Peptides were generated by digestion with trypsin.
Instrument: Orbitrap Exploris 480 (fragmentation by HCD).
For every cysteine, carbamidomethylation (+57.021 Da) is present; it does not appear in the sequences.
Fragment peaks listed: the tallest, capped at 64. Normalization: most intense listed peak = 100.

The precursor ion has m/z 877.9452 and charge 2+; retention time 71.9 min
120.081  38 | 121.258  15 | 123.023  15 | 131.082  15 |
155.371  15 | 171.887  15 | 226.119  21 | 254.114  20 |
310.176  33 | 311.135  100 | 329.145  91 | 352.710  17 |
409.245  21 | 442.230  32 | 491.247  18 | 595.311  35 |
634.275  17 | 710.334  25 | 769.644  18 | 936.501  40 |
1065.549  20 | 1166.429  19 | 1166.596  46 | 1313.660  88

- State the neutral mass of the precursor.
  The expression (m/z − 1.00728) × 2 evaluates to 1753.876 Da.

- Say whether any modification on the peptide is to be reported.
  Yep: acetylation on the N-terminus.

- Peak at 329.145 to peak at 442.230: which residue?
  Observed difference: 113.085. Matching residue: leucine or isoleucine (L/I). Residue mass: 113.084.

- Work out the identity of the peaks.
  imm(F) 120.08
b3-H2O 254.11
y2 310.18
b4-H2O 311.14
b4 329.15
y3 409.25
b5 442.23
internal-IFTE 491.25
y5 595.31
y6 710.33
y8 936.50
y9 1065.55
y10 1166.60
y11 1313.66

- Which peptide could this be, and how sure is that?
  [+42.0106]-AGTGIFTEILDGEVYK 0.99

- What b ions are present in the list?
  b4 and b5.

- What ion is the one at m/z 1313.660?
  m/z 1313.660 represents y11, namely the last 11 residues (FTEILDGEVYK), charge 1+.

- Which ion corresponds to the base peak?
  The peak at m/z 311.135 comes from b4-H2O, that is, the first 4 residues (AGTG), charge 1+ after loss of water.

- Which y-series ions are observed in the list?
  y2, y3, y5, y6, y8, y9, y10 and y11.